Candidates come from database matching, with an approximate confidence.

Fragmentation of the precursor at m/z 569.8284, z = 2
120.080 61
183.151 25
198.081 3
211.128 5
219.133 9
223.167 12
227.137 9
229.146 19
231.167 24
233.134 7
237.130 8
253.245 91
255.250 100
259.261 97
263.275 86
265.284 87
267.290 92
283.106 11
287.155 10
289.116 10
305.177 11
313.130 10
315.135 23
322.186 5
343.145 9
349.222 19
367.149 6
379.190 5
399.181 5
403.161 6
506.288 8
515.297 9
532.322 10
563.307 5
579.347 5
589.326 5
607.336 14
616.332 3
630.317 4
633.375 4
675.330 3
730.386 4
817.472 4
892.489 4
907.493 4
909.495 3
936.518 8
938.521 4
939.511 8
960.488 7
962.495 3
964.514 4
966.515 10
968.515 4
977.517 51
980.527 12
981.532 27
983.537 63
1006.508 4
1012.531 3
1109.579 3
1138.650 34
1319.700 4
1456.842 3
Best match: (+304.21)-SNTPIFR (prob. 30%)
Peak assignments: 322.186 y2; 532.322 y4; 633.375 y5; 506.288 b2; 607.336 b3; 817.472 b5; 515.297 y4-NH3; 730.386 y6-NH3; 589.326 b3-H2O; 1138.650 precursor; 120.080 Imm-F

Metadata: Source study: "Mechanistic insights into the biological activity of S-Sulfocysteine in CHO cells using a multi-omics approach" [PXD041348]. Sample from Cricetulus griseus. Conditions of this sample: run type: fraction series; strain: CHO-K1 GS; material: cells; extract: tryptic peptides, high pH reversed-phase fraction; fraction: fraction 3. The proteins underwent trypsin digestion. The peptides were measured on timsTOF Pro.